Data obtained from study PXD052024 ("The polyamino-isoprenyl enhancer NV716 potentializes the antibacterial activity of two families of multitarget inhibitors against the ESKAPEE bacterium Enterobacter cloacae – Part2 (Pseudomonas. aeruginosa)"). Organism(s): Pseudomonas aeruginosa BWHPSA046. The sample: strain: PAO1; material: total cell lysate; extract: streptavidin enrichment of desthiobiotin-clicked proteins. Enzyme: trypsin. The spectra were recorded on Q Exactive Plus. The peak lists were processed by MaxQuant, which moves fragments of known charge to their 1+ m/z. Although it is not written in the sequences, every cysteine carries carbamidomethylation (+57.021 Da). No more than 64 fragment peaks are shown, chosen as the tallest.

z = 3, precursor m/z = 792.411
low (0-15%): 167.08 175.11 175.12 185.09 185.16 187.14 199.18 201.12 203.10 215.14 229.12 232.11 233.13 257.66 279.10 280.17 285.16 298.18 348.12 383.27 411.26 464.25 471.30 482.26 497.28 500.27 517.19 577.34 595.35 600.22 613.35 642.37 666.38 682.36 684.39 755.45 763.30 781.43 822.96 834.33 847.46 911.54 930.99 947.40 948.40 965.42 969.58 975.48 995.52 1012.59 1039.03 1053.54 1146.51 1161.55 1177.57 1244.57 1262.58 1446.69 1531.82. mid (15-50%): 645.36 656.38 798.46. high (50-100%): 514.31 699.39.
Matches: {"TTPSIIAYTNDGETLVGQPAK[Carbamyl]R": "90%"}
Molecular formula: C102H167N29O36
Source protein: Chaperone protein DnaK (dnaK, Q9HV43)
Species: Pseudomonas aeruginosa
Measured neutral mass: 2374.211 Da
Order not fixed by the main ion series: P3-I5, T9-D11, G12-E13, P19-K21
What each peak is:
- y6, 699.39
- y4, 514.31
- y7, 798.46
- internal PSIIAY, 645.36
- y6-NH3, 682.36
- y8, 911.54
- y5, 642.37
- internal PSI-H2O, 280.17
- y9, 1012.59
- internal PSI, 298.18
- internal PSII, 411.26
- y1, 175.12
- b2, 203.10
- y7-NH3, 781.43
- y4-NH3, 497.28
- internal SI, 201.12
- b5-H2O, 482.26
- b6-H2O, 595.35
- a2, 175.11
- y4++, 257.66
- b2-H2O, 185.09
- internal TL-CO, 187.14
- b7, 684.39
- b7-H2O, 666.38
- b14-H2O, 1446.69
- b5, 500.27
- b6, 613.35
- internal TL, 215.14
- internal VGQ, 285.16
- b8, 847.46
- b11, 1177.57